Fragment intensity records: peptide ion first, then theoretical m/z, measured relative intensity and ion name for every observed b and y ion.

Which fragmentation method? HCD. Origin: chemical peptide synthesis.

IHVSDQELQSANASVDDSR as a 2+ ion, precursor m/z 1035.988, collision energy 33
175.1190|9 <y1>
251.1503|100 <b2>
262.1510|63 <y2>
350.2187|58 <b3>
377.1779|22 <y3>
492.2049|7 <y4>
552.2776|10 <b5>
591.2733|8 <y5>
678.3053|11 <y6>
680.3362|9 <b6>
749.3424|8 <y7>
809.3788|22 <b7>
863.3854|15 <y8>
922.4629|16 <b8>
934.4225|14 <y9>
979.4459|19 <y18²⁺>
1021.4545|39 <y10>
1050.5215|8 <b9>
1149.5131|19 <y11>
1262.5972|33 <y12>
1322.6335|4 <b12>
1391.6398|15 <y13>
1393.6707|6 <b13>
1519.6984|20 <y14>
1634.7252|9 <y15>
1721.7573|35 <y16>
1820.8257|29 <y17>

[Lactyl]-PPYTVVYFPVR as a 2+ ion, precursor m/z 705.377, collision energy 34
170.0812|66 <b1>
175.1190|11 <y1>
267.1339|38 <b2>
274.1874|1 <y2>
371.2401|16 <y3>
430.1973|8 <b3>
518.3085|21 <y4>
531.2449|8 <b4>
630.3134|3 <b5>
681.3719|37 <y5>
729.3818|2 <b6>
780.4403|60 <y6>
879.5087|37 <y7>
980.5564|41 <y8>
1143.6198|21 <y9>
1240.6725|100 <y10>

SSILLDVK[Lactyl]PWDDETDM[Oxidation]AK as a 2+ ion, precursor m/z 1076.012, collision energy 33
147.1128|26 <y1>
288.1554|100 <b3>
365.1853|10 <y3>
401.2395|30 <b4>
480.2122|12 <y4>
581.2599|37 <y5>
710.3026|12 <y6>
825.3295|14 <y7>
1223.4885|76 <y10>
1671.8112|20 <b14>

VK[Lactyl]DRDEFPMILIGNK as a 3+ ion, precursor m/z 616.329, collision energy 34
147.1128|14 <y1>
261.1557|11 <y2>
300.1918|6 <b2>
318.1772|41 <y3>
343.6770|6 <b5²⁺>
408.1983|18 <b6²⁺>
431.2613|41 <y4>
443.2650|23 <y8²⁺>
481.7325|12 <b7²⁺>
530.2589|16 <b8²⁺>
544.3453|42 <y5>
571.3198|2 <b4>
595.7792|4 <b9²⁺>
657.4294|42 <y6>
686.3468|9 <b5>
716.8845|1 <y12²⁺>
774.3979|8 <y13²⁺>
788.4698|28 <y7>
815.3893|98 <b6>
874.4560|7 <y14²⁺>
885.5226|38 <y8>
962.4578|100 <b7>
1190.5510|27 <b9>
1276.6606|2 <y11>
1303.6351|5 <b10>

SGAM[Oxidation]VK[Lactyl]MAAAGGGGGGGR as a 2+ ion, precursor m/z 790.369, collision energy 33
145.0608|2 <b2>
175.1190|5 <y1>
216.0979|25 <b3>
232.1404|2 <y2>
289.1619|2 <y3>
346.1833|3 <y4>
363.1333|40 <b4>
403.2048|4 <y5>
460.2263|6 <y6>
462.2017|19 <b5>
517.2477|9 <y7>
574.2692|40 <y8>
645.3063|42 <y9>
662.3178|10 <b6>
716.3434|51 <y10>
787.3806|75 <y11>
793.3583|3 <b7>
864.3954|2 <b8>
918.4210|100 <y12>
935.4325|1 <b9>
1118.5371|78 <y13>
1217.6056|34 <y14>

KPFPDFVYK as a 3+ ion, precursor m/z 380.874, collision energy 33
147.1128|73 <y1>
205.1259|1 <y3²⁺>
226.1550|61 <b2>
278.6601|2 <y4²⁺>
310.1761|100 <y2>
373.2234|87 <b3>
384.7000|3 <y6²⁺>
409.2445|25 <y3>
470.2762|3 <b4>
556.3130|12 <y4>
585.3031|42 <b5>
671.3399|6 <y5>
732.3715|11 <b6>
768.3926|2 <y6>

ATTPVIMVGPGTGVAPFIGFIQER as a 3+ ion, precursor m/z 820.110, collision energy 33
173.0921|1 <b2>
175.1190|9 <y1>
304.1616|3 <y2>
371.1925|1 <b4>
375.2007|3 <y6²⁺>
431.7427|1 <y7²⁺>
432.2201|10 <y3>
470.2609|3 <b5>
545.3042|9 <y4>
553.8033|11 <y9²⁺>
583.3450|4 <b6>
589.3218|3 <y10²⁺>
692.3726|11 <y5>
714.3855|2 <b7>
749.3940|58 <y6>
794.9277|1 <y15²⁺>
813.4539|3 <b8>
823.4385|1 <y16²⁺>
862.4781|31 <y7>
870.4753|2 <b9>
1009.5466|19 <y8>
1106.5994|100 <y9>
1177.6365|25 <y10>
1182.6188|4 <b13>
1276.7048|3 <y11>
1281.6871|1 <b14>
1333.7263|7 <y12>
1352.7242|2 <b15>
1434.7739|1 <y13>
1491.7954|1 <y14>
1588.8481|1 <y15>
1645.8696|2 <y16>

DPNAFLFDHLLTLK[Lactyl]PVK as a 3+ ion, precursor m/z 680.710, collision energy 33
147.1128|25 <y1>
213.0870|23 <b2>
246.1812|7 <y2>
272.1787|1 <y4²⁺>
327.1299|26 <b3>
343.2340|100 <y3>
398.1670|27 <b4>
529.2405|4 <b9²⁺>
543.3501|25 <y4>
545.2354|9 <b5>
560.8581|20 <y9²⁺>
585.7825|1 <b10²⁺>
618.3715|9 <y10²⁺>
656.4341|11 <y5>
658.3195|4 <b6>
691.9058|27 <y11²⁺>
692.8484|1 <b12²⁺>
748.4478|33 <y12²⁺>
757.4818|41 <y6>
805.3879|5 <b7>
821.9820|31 <y13²⁺>
857.5005|24 <y14²⁺>
870.5659|69 <y7>
914.5220|15 <y15²⁺>
920.4149|3 <b8>
983.6500|33 <y8>
1057.4738|4 <b9>
1120.7089|12 <y9>
1170.5579|1 <b10>
1235.7358|13 <y10>
1382.8042|11 <y11>
1384.6896|1 <b12>
1495.8883|4 <y12>
1497.7737|1 <b13>

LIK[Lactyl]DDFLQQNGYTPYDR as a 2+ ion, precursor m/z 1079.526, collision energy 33
175.1190|41 <y1>
227.1754|6 <b2>
290.1459|8 <y2>
427.2915|17 <b3>
453.2092|4 <y3>
542.3184|5 <b4>
550.2620|100 <y4>
651.3097|36 <y5>
657.3454|5 <b5>
804.4138|9 <b6>
814.3730|9 <y6>
871.3945|27 <y7>
917.4979|4 <b7>
985.4374|36 <y8>
1045.5564|2 <b8>
1113.4960|37 <y9>
1241.5546|45 <y10>
1354.6385|31 <y11>
1501.7070|13 <y12>
1616.7340|11 <y13>
1731.7609|16 <y14>
1931.8770|3 <y15>

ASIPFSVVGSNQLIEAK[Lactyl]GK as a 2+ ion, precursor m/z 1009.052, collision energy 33
147.1128|7 <y1>
159.0764|3 <b2>
204.1343|25 <y2>
272.1605|6 <b3>
369.2133|4 <b4>
404.2504|41 <y3>
475.2875|47 <y4>
516.2817|1 <b5>
604.3301|57 <y5>
717.4141|36 <y6>
830.4982|17 <y7>
873.4753|7 <y16²⁺>
945.5040|2 <b10>
958.5568|8 <y8>
1072.5997|13 <y9>
1159.6317|23 <y10>
1187.6055|2 <b12>
1216.6532|100 <y11>
1315.7216|69 <y12>
1414.7900|18 <y13>
1501.8220|26 <y14>
1648.8905|5 <y15>
1745.9432|9 <y16>

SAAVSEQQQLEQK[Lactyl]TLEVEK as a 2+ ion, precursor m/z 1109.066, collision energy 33
147.1128|22 <y1>
159.0764|49 <b2>
230.1135|100 <b3>
276.1554|18 <y2>
329.1819|30 <b4>
375.2238|31 <y3>
504.2664|32 <y4>
617.3505|28 <y5>
673.3151|25 <b7>
718.3981|40 <y6>
918.5142|36 <y7>
1175.6154|53 <y9>
1288.6995|19 <y10>
1416.7581|21 <y11>
1544.8167|24 <y12>